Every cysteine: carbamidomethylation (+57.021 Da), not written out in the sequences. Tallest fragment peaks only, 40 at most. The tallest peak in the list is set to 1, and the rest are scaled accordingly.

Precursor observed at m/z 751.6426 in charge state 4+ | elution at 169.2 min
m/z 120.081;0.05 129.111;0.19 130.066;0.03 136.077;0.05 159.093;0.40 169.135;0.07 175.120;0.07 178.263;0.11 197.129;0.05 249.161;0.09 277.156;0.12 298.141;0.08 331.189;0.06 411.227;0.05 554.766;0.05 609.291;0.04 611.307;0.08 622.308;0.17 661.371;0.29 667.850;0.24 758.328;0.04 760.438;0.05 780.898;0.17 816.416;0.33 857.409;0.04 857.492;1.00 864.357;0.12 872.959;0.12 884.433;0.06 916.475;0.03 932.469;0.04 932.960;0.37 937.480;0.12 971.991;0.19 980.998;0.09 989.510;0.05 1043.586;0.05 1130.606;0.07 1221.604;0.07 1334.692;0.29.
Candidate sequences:
1. RTFSYTNHTLLPEALESWPVPLFER, 99%
Monoisotopic mass: 3002.5290 Da; Explained intensity: 72%; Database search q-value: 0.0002; Organism: Rhizobium etli; Observed mass: 3002.541 Da; Residues whose order the peaks leave open: R1-T9, P12-E13, P21-E24
Ions assigned:
m/z 120.081;0.05 [imm. F] 129.111;0.19 [?] 130.066;0.03 [?] 136.077;0.05 [imm. Y] 159.093;0.40 [imm. W] 169.135;0.07 [int(PV-CO)] 175.120;0.07 [y1] 178.263;0.11 [?] 197.129;0.05 [int(PV)] 249.161;0.09 [?] 277.156;0.12 [?] 298.141;0.08 [int(PEA)] 331.189;0.06 [y5(2+)] 411.227;0.05 [int(LPEA)] 554.766;0.05 [b9(2+)] 609.291;0.04 [?] 611.307;0.08 [b10(2+)] 622.308;0.17 [?] 661.371;0.29 [y5] 667.850;0.24 [b11(2+)] 758.328;0.04 [?] 760.438;0.05 [y6] 780.898;0.17 [b13(2+)] 816.416;0.33 [b14(2+)] 857.409;0.04 [?] 857.492;1.00 [y7] 864.357;0.12 [?] 872.959;0.12 [b15(2+)] 884.433;0.06 [?] 916.475;0.03 [?] 932.469;0.04 [?] 932.960;0.37 [?] 937.480;0.12 [b16(2+)] 971.991;0.19 [b17-H2O(2+)] 980.998;0.09 [b17(2+)] 989.510;0.05 [?] 1043.586;0.05 [?] 1130.606;0.07 [y9] 1221.604;0.07 [b10] 1334.692;0.29 [b11].

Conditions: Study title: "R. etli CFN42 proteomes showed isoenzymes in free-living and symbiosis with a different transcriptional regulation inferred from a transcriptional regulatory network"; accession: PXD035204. The sample under study is from Rhizobium etli CFN 42. Experimental condition: strain: CFN42; material: bacteroids from root nodules; setting: symbiosis with Phaseolus vulgaris; time: 18 days post-inoculation. The enzyme used for digestion was trypsin. Recorded with HCD fragmentation (instrument: LTQ).